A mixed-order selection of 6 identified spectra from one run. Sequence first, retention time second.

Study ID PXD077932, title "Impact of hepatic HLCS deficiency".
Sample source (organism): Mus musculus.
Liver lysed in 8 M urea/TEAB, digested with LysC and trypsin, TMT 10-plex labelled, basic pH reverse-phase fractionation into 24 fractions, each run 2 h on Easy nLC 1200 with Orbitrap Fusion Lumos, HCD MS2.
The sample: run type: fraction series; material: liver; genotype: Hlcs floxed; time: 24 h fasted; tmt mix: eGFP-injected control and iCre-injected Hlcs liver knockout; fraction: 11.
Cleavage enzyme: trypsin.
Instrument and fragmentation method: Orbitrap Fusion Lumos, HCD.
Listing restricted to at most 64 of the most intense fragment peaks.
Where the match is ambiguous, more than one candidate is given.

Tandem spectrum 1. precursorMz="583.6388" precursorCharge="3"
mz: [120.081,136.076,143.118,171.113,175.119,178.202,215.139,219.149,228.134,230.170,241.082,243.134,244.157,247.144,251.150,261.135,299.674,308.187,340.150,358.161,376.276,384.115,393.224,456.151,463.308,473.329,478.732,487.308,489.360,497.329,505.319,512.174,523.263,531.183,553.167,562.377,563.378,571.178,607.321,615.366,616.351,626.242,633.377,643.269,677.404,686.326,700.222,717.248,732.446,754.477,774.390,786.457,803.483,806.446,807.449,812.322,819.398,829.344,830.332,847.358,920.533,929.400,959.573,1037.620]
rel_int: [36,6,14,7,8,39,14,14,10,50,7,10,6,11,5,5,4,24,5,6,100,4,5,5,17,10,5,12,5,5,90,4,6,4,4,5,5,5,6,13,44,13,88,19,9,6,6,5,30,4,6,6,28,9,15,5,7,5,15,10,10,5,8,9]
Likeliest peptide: IEDGNNFGVAVQEK[TMT6plex]
Probability correct: 99%
Assignments: Imm-F 120.081 | internal VA-CO 143.118 | internal VA 171.113 | a2 215.139 | internal VQ 228.134 | cleaved tag 230.170 | b2 243.134 | y2-H2O²⁺ 244.157 | y3-H2O²⁺ 308.187 | b3-H2O 340.150 | b3 358.161 | y1 376.276 | y2-H2O 487.308 | y2 505.319 | y3-H2O 615.366 | y3-NH3 616.351 | b6-NH3 626.242 | y3 633.377 | b6 643.269 | y4 732.446 | y5-NH3 786.457 | y5 803.483 | b8-H2O 829.344 | b8-NH3 830.332 | b8 847.358 | b9-NH3 929.400 | y7 959.573
Eluted at 49.5 min

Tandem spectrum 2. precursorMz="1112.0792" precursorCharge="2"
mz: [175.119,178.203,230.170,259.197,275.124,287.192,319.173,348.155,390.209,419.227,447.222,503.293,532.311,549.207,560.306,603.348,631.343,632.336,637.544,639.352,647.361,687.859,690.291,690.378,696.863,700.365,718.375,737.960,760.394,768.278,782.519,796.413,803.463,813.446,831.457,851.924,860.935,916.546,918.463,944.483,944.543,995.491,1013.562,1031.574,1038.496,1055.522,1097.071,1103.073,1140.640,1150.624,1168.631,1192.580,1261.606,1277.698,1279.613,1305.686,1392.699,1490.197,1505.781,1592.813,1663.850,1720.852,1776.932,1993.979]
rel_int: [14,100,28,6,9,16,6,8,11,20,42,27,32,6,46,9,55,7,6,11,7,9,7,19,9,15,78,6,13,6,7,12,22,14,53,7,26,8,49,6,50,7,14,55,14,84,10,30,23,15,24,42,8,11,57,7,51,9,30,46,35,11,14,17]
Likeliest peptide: [TMT6plex]-GC[Carbamidomethyl]LASLLSHHSAQELAGSR
Probability correct: 99%
Assignments: y1 175.119 | cleaved tag 230.170 | a1 259.197 | internal HH 275.124 | b1 287.192 | y3 319.173 | y4 390.209 | a2 419.227 | b2 447.222 | y5 503.293 | a3 532.311 | b3 560.306 | a4 603.348 | b4 631.343 | y6 632.336 | b11-H2O²⁺ 687.859 | a5 690.378 | b11²⁺ 696.863 | b5-H2O 700.365 | b5 718.375 | y7 760.394 | b13²⁺ 796.413 | a6 803.463 | b6-H2O 813.446 | b6 831.457 | b14-H2O²⁺ 851.924 | b14²⁺ 860.935 | a7 916.546 | y9 918.463 | b16-NH3²⁺ 944.483 | b7 944.543 | b8-H2O 1013.562 | b8 1031.574 | y10-NH3 1038.496 | y10 1055.522 | precursor-H2O²⁺ 1103.073 | a9 1140.640 | b9-H2O 1150.624 | b9 1168.631 | y11 1192.580 | y12-H2O 1261.606 | a10 1277.698 | y12 1279.613 | b10 1305.686 | y14 1505.781 | y15 1592.813 | y16 1663.850 | b14 1720.852 | y17 1776.932
Eluted at 56.1 min

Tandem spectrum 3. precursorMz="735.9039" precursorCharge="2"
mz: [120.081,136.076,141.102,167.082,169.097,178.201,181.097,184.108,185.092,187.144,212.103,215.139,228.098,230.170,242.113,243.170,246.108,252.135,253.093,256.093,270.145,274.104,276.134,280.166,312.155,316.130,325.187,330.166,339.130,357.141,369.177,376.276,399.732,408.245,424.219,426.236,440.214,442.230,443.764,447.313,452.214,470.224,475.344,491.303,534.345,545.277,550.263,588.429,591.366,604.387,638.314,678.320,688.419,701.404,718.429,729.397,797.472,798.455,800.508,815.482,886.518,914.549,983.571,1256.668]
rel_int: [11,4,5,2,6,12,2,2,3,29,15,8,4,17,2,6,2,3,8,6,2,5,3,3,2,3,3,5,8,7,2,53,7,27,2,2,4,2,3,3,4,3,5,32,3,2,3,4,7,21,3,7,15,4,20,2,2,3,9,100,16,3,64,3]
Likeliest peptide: TLDGTPAPNIDK[TMT6plex]
Probability correct: 99%
Assignments: internal PA-CO 141.102 | internal PA 169.097 | internal PN-CO 184.108 | a2 187.144 | internal PN 212.103 | b2 215.139 | cleaved tag 230.170 | internal TPA-H2O 252.135 | internal DGT-H2O 256.093 | internal TPA 270.145 | internal DGT 274.104 | b3-H2O 312.155 | internal PNI 325.187 | b3 330.166 | b4-H2O 369.177 | y1 376.276 | internal PNID 440.214 | y6²⁺ 443.764 | b5-H2O 470.224 | y2 491.303 | y3 604.387 | b7-H2O 638.314 | y4-NH3 701.404 | y4 718.429 | y5-H2O 797.472 | y5-NH3 798.455 | y5 815.482 | y6 886.518 | y7 983.571 | y10 1256.668
Eluted at 41.8 min

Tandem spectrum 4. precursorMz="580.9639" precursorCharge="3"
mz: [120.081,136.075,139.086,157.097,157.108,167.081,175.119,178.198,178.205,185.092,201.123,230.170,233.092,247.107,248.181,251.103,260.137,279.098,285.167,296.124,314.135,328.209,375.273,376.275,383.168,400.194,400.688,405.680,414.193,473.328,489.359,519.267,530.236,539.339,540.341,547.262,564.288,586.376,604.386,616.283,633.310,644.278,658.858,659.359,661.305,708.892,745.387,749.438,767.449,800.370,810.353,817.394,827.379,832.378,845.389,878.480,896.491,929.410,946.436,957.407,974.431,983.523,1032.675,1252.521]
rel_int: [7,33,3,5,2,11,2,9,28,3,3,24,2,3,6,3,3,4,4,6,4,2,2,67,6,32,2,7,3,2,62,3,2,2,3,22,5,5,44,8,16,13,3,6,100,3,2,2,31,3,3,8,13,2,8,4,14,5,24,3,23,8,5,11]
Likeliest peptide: RQDFNPSEYDLK[TMT6plex]
Probability correct: 99%
Assignments: Imm-F 120.081 | Imm-Y 136.075 | internal PS-CO 157.097 | internal PS-H2O 167.081 | internal PS 185.092 | cleaved tag 230.170 | internal YD-CO 251.103 | internal YD 279.098 | b2 285.167 | internal PSE-H2O 296.124 | internal PSE 314.135 | y1 376.275 | b3-NH3 383.168 | b3 400.194 | b7-H2O²⁺ 414.193 | y2 489.359 | a4 519.267 | b4-NH3 530.236 | b4 547.262 | y3-H2O 586.376 | y3 604.386 | a5 633.310 | b5-NH3 644.278 | b5 661.305 | y4-H2O 749.438 | y4 767.449 | a7 817.394 | b7-H2O 827.379 | b7 845.389 | y5-H2O 878.480 | y5 896.491 | a8 946.436 | b8-NH3 957.407 | b8 974.431 | y6 983.523 | b10 1252.521
Eluted at 49.8 min

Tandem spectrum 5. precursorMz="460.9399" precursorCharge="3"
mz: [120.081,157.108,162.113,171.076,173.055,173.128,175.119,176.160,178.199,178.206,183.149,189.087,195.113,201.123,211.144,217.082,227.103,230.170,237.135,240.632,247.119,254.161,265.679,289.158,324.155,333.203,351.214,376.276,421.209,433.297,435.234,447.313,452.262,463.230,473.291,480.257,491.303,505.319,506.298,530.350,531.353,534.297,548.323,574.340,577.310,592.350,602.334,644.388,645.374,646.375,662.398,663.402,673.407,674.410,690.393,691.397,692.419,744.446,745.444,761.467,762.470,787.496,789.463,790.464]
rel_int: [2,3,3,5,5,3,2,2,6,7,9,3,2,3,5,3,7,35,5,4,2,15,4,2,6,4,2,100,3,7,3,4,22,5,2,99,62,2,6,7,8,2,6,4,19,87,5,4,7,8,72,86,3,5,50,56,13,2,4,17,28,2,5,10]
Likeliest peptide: RPPEPLVTDK[TMT6plex]
Probability correct: 99%
Assignments: internal VT-CO 173.128 | internal PL-CO 183.149 | internal TD-CO 189.087 | internal PP 195.113 | internal VT 201.123 | internal PL 211.144 | internal TD 217.082 | internal PE 227.103 | cleaved tag 230.170 | b2-NH3 237.135 | b4²⁺ 240.632 | b2 254.161 | b5²⁺ 289.158 | internal PPE 324.155 | b3-H2O 333.203 | b3 351.214 | y1 376.276 | internal PPEP 421.209 | a4 452.262 | b4-NH3 463.230 | y2-H2O 473.291 | b4 480.257 | y2 491.303 | y3-H2O 574.340 | b5 577.310 | y3 592.350 | a6 662.398 | y4-H2O 673.407 | b6 690.393 | a7 761.467 | b7 789.463
Eluted at 31.2 min

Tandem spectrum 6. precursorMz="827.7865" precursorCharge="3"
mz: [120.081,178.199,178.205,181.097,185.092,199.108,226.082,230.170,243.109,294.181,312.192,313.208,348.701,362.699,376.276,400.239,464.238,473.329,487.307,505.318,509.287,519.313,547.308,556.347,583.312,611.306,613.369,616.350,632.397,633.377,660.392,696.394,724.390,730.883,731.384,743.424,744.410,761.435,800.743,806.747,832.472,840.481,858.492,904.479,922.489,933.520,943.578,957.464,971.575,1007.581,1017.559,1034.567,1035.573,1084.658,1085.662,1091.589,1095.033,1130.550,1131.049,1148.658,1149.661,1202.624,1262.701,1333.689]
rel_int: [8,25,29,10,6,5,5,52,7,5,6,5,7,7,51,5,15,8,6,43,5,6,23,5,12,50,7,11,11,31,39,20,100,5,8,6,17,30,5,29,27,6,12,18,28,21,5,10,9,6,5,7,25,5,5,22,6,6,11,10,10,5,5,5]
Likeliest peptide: [TMT6plex]-SM[Oxidation]FIPTLLNQGTTAQQEK[TMT6plex]
Probability correct: 99%
Assignments: Imm-F 120.081 | internal PT-H2O 181.097 | internal PT 199.108 | cleaved tag 230.170 | internal NQ 243.109 | internal IPT-H2O 294.181 | internal IPT 312.192 | y1 376.276 | b2-CH4SO 400.239 | b2 464.238 | y2-H2O 487.307 | y2 505.318 | b3-CH4SO 547.308 | a3 583.312 | b3 611.306 | y3-NH3 616.350 | y3 633.377 | b4-CH4SO 660.392 | a4 696.394 | b4 724.390 | y4-H2O 743.424 | y4-NH3 744.410 | y4 761.435 | y5 832.472 | b6-CH4SO 858.492 | b6-H2O 904.479 | b6 922.489 | y6 933.520 | b7-CH4SO 971.575 | a7 1007.581 | b7-H2O 1017.559 | y7 1034.567 | b7 1035.573 | b8-CH4SO 1084.658 | b8-CH4SO iso1 1085.662 | y8 1091.589 | b8 1148.658 | b8 iso1 1149.661 | y9-NH3 1202.624 | b9 1262.701 | y10 1333.689
Eluted at 63.1 min